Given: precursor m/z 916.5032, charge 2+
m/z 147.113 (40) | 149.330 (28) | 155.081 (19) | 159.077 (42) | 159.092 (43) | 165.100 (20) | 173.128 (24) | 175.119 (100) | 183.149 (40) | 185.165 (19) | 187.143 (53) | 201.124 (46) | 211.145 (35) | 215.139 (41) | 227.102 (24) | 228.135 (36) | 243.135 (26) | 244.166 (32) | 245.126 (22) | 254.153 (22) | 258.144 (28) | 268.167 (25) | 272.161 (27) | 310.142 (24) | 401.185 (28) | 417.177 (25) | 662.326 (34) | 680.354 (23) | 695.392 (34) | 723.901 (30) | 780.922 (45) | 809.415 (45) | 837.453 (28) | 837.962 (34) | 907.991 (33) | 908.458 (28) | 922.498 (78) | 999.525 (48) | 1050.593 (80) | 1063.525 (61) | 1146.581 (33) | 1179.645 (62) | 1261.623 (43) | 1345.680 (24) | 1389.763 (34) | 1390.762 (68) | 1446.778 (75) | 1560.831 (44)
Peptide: SAINGPIEKLETEFKR (confidence 99%)
Calculated monoisotopic mass: 1830.9840 Da | Mass error: +4.3 ppm | Intensity explained: 59% | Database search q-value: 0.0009 | Measured neutral mass: 1830.992 Da | Order not fixed by the main ion series: S1-A2, P6-I7, E11-K15
What each peak is:
- 155.081: GP internal
- 159.077: b(2)
- 175.119: y(1)
- 183.149: PI-CO internal
- 211.145: PI internal
- 215.139: IE-CO internal
- 228.135: IN internal
- 243.135: IE internal
- 244.166: a(3)
- 254.153: b(3)-H2O
- 258.144: EK internal
- 268.167: GPI internal
- 272.161: b(3)
- 695.392: y(11)^2
- 723.901: y(12)^2
- 780.922: y(13)^2
- 809.415: y(6)
- 837.453: y(14)^2
- 837.962: y(14)^2+i
- 907.991: parent-NH3^2
- 922.498: y(7)
- 1050.593: y(8)
- 1179.645: y(9)
- 1389.763: y(11)
- 1446.778: y(12)
- 1560.831: y(13)

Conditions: Protease: trypsin. Instrument of acquisition: Orbitrap Fusion Lumos.